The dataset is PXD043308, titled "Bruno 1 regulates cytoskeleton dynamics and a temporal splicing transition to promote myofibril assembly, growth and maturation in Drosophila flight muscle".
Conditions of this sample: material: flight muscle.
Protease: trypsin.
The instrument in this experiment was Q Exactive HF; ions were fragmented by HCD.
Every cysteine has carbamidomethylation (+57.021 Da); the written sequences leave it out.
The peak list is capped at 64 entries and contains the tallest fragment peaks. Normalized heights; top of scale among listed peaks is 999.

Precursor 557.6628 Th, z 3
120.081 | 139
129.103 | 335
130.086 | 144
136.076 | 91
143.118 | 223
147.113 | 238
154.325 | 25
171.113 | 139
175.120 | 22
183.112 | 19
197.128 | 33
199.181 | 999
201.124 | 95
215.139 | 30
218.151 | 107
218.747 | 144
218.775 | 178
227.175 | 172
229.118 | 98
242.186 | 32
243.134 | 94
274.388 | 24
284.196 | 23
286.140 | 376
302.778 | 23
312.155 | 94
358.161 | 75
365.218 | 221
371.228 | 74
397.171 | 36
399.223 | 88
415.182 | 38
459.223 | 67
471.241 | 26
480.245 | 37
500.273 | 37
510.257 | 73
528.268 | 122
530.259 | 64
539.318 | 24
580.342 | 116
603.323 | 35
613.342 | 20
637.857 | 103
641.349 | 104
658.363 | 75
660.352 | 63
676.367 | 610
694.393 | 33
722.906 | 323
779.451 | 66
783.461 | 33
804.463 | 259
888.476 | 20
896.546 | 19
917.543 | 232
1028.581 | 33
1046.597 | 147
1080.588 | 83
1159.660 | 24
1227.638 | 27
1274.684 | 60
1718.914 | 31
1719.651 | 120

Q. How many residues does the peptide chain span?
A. The peptide is 15 residues long.

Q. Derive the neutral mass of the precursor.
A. 1669.967 Da = 3 × (m/z − 1.00728).

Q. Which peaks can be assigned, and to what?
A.
Imm-F 120.081
y(1)-H2O 129.103
y(1)-NH3 130.086
int(IG-CO) 143.118
y(1) 147.113
int(IG) 171.113
y(3) 2+ 183.112
int(PV) 197.128
a(2) 199.181
y(2)-NH3 201.124
int(LE-CO) 215.139
y(2) 218.151
b(2) 227.175
int(LD) 229.118
int(LK) 242.186
int(LE) 243.134
b(3) 284.196
int(GLD) 286.140
int(PVD) 312.155
int(DLE) 358.161
y(3) 365.218
int(ELK) 371.228
int(IGLD) 399.223
int(PVDF) 459.223
int(LDLE) 471.241
y(4) 480.245
int(PVDFA) 530.259
y(10) 2+ 580.342
y(11) 2+ 637.857
y(6)-H2O 658.363
y(6) 676.367
y(12) 2+ 694.393
y(13) 2+ 722.906
y(14) 2+ 779.451
y(7) 804.463
y(8) 917.543
y(9)-H2O 1028.581
y(9) 1046.597
y(10) 1159.660
y(11) 1274.684

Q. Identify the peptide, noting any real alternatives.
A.
1. LIGLDLELKPVDFAK: 0.99

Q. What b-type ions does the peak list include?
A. b2 and b3.

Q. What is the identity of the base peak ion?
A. m/z 199.181 = a(2); the first 2 residues (LI), charge 1+, minus CO.

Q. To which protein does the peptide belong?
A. Glutathione S transferase E13, isoform A (GstE13, Q7JVI6), residues 24 to 38.